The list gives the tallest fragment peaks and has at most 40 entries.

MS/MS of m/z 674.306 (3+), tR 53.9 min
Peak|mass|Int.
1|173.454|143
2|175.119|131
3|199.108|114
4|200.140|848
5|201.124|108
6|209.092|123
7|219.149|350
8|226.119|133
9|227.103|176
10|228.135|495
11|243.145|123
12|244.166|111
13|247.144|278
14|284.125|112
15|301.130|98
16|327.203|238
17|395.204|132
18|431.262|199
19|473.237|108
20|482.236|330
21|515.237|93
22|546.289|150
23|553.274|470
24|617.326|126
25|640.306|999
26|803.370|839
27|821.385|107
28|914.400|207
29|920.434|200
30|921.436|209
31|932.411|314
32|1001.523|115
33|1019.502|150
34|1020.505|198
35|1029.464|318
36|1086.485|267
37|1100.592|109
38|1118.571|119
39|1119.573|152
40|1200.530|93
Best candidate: NKTESNFNGPEYSASYGR
Certainty: confident
Modified residues: none
Molecular formula: C86H125N25O32
Cleavages seen: 12 of 17
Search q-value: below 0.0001
From protein: Outer membrane autotransporter barrel domain protein (HMPREF0397_1639, D5REK4)
Position in protein: 115-132
Residues the ladder does not order: N1-K2, T3-E4, S5-F7, Y16-G17
Annotation: y1 175.12; internal-PE-28 199.11; internal-PE-18 209.09; b2-17 226.12; internal-PE 227.10; b2 243.15; internal-GPE 284.13; y3 395.20; b4 473.24; y4 482.24; y9(2+) 515.24; y5 553.27; y6 640.31; y7 803.37; b7 821.39; y8-18 914.40; y8 932.41; y9 1029.46; y10 1086.49; y11 1200.53

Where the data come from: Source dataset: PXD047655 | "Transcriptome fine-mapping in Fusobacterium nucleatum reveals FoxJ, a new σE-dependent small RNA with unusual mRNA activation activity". Sample from Fusobacterium nucleatum subsp. nucleatum ATCC 23726. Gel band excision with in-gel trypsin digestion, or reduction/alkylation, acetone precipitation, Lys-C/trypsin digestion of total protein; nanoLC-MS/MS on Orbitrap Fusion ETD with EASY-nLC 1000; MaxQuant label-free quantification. Sample details: strain: ATCC 23726; material: cells; genome: NZ_CP028109.1. Protease: trypsin. Acquisition: HCD on Orbitrap Fusion.